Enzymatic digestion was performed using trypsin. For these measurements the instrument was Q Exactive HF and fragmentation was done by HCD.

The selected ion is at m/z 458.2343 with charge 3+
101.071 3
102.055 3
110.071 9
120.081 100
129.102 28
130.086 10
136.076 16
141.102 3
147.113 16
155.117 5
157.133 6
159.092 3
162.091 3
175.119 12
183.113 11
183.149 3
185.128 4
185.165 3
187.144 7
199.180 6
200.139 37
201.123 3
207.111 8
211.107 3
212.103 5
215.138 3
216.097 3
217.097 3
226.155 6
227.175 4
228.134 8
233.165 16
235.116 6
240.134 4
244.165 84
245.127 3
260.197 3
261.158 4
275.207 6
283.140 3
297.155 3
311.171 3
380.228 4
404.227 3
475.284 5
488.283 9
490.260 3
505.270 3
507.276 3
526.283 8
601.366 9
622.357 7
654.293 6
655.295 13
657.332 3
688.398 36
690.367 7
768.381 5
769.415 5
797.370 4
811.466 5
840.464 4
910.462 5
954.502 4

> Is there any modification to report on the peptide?
None to report.

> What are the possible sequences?
FSSPNAFFAEKK, probability 99%

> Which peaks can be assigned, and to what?
m/z 147.113: y1 +K
m/z 275.207: y2 +K
m/z 475.284: y4 +AE
m/z 622.357: y5 +F
m/z 769.415: y6 +F
m/z 840.464: y7 +A
m/z 954.502: y8 +N
m/z 526.283: y9^2 +P
m/z 129.102: y1-H2O
m/z 130.086: y1-NH3
m/z 217.097: b2-H2O
m/z 207.111: a2
m/z 283.140: internal PNA
m/z 102.055: imm. E
m/z 120.081: imm. F

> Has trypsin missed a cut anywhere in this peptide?
Total missed: 1 (after K11).

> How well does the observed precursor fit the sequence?
That is an error of -0.9 ppm, since the calculated m/z is 458.2347.